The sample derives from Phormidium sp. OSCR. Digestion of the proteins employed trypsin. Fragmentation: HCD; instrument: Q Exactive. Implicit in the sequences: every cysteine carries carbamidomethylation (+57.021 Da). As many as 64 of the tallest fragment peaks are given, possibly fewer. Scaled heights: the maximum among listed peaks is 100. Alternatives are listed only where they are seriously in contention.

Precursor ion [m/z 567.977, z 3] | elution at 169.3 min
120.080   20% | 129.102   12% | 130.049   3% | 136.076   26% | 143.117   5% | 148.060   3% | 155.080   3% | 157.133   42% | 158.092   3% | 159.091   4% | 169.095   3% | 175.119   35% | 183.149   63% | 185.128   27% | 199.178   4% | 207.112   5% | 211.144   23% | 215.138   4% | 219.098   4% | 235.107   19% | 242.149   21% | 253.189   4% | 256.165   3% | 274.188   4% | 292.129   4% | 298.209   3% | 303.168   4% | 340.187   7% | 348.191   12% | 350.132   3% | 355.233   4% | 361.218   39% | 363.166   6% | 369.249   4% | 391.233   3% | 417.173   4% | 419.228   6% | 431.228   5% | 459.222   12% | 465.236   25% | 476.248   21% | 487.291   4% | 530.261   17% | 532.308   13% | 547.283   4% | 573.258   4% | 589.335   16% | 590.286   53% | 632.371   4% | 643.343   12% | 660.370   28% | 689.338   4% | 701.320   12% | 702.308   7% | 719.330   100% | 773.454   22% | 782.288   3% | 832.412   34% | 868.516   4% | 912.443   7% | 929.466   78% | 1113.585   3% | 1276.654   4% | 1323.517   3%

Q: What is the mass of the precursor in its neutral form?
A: First m/z − 1.00728, then × 3: 1700.909 Da.

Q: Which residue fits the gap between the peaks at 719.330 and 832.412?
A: Gap: 113.082 | Match: leucine or isoleucine (L/I) | Residue mass: 113.084

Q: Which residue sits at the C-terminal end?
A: R (arginine).

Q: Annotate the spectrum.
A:
y1 +R 175.119
y2 +V 274.188
y3 +S 361.218
y6 +DNE 719.330
y7 +I 832.412
y8 +P 929.466
y8++ 465.236
y10 +AL 1113.585
y11 +Y 1276.654
b2 +AL 185.128
b3 +L 298.209
b5 +QY 589.335
b6 +A 660.370
b7 +L 773.454
y1-NH3 158.092
y6-H2O 701.320
y6-NH3 702.308
y8-NH3 912.443
b6-NH3 643.343
a2 157.133
a6 632.371
internal LP-CO 183.149
internal YA-CO 207.112
internal LP 211.144
internal YA 235.107
internal LQ 242.149
internal QY 292.129
internal YAL 348.191
internal LLQ 355.233
internal QYA 363.166
internal LQYA 476.248
immonium Y 136.076

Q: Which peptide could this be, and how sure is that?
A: ALLQYALPIDNESVR [secure]

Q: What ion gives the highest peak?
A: What appears at m/z 719.330 is y6, namely the last 6 residues (DNESVR), charge 1+.

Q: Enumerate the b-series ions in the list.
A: b2, b3, b5, b6 and b7.